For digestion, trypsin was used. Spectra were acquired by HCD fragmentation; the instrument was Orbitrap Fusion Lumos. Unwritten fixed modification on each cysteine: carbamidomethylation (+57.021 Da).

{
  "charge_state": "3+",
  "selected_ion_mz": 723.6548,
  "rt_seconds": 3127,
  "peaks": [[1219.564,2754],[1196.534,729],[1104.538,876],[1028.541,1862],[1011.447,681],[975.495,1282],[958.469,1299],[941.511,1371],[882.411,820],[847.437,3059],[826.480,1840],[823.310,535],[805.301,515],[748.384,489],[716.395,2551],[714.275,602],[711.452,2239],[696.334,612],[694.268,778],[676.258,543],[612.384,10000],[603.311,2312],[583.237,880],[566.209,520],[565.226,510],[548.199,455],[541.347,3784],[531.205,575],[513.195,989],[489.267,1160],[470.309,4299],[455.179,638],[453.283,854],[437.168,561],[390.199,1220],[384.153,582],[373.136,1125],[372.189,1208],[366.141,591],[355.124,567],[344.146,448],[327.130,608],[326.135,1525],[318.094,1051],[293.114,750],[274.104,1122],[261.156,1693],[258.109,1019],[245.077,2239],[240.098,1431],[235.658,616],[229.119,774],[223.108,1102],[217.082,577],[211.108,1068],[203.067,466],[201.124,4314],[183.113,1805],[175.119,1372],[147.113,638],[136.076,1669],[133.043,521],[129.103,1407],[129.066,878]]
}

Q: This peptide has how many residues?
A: Number of residues: 20.

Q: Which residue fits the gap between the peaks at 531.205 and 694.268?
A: Gap 163.063: tyrosine (Y), residue mass 163.063.

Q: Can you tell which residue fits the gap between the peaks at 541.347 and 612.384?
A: Subtraction gives 71.037, which matches the residue mass of alanine (A) (71.037).

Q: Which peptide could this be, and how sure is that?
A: EQSGEYECSASN[Deamidated]DVAAPVVR
Estimated probability: 99%

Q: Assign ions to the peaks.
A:
| m/z | ion |
|---|---|
| 133.043 | immonium C(cam) |
| 136.076 | immonium Y |
| 175.119 | y1 |
| 203.067 | int. SN[Deamidated] |
| 235.658 | y4^2 |
| 240.098 | b2-H2O |
| 258.109 | b2 |
| 274.104 | int. SGE |
| 293.114 | int. EY |
| 318.094 | int. SN[Deamidated]D |
| 327.130 | b3-H2O |
| 384.153 | b4-H2O |
| 437.168 | int. SGEY |
| 453.283 | y4-NH3 |
| 470.309 | y4 |
| 513.195 | b5-H2O |
| 531.205 | b5 |
| 541.347 | y5 |
| 612.384 | y6 |
| 676.258 | b6-H2O |
| 694.268 | b6 |
| 711.452 | y7 |
| 805.301 | b7-H2O |
| 823.310 | b7 |
| 826.480 | y8 |
| 941.511 | y9 |
| 1011.447 | y19-H2O^2 |
| 1028.541 | y10 |

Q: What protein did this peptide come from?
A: Neurotrimin (Ntm, Q99PJ0, Mus musculus), residues 194 to 213.

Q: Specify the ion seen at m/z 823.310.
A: m/z 823.310 is due to b7, that is, the first 7 residues (EQSGEYE), charge 1+.

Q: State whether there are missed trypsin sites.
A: No.